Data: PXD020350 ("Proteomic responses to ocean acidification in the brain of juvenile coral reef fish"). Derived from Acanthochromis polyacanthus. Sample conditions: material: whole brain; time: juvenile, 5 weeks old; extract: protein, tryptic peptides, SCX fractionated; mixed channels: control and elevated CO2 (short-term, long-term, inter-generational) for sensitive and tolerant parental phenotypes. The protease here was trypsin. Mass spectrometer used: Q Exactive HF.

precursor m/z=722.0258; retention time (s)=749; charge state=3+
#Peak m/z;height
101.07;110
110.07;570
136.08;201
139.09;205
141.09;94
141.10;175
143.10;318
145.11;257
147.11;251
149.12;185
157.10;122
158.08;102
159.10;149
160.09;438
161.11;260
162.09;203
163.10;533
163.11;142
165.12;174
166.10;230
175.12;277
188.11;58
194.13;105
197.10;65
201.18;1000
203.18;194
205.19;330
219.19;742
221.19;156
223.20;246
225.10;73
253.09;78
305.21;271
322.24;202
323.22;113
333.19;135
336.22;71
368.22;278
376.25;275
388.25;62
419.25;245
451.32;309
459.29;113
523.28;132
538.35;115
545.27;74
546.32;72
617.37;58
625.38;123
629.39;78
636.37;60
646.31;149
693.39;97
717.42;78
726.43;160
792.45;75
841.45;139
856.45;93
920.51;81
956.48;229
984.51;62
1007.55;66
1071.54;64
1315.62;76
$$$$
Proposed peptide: (itraq8)-AM(ox)IGYQSHDDTSSK(itraq8) 90%
Molecular formula: C77[13C]14H146N24[15N]2O32S
Theoretical neutral mass: 2163.0728 Da
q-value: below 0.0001
Precursor neutral mass: 2163.056 Da
Assigned peaks: 110.07 -> imm H, 451.32 -> y1, 376.25 -> b1, 305.21 -> cleaved tag, 956.48 -> y6, 136.08 -> imm Y, 726.43 -> y4, 646.31 -> y9-NH3(2+), 841.45 -> y5, 523.28 -> b2, 625.38 -> y3, 538.35 -> y2, 459.29 -> b2-CH4SO, 101.07 -> imm Q, 693.39 -> b4, 856.45 -> b5, 920.51 -> b6-CH4SO, 629.39 -> b4-CH4SO, 792.45 -> b5-CH4SO, 1007.55 -> b7-CH4SO, 1071.54 -> b7, 984.51 -> b6, 636.37 -> b3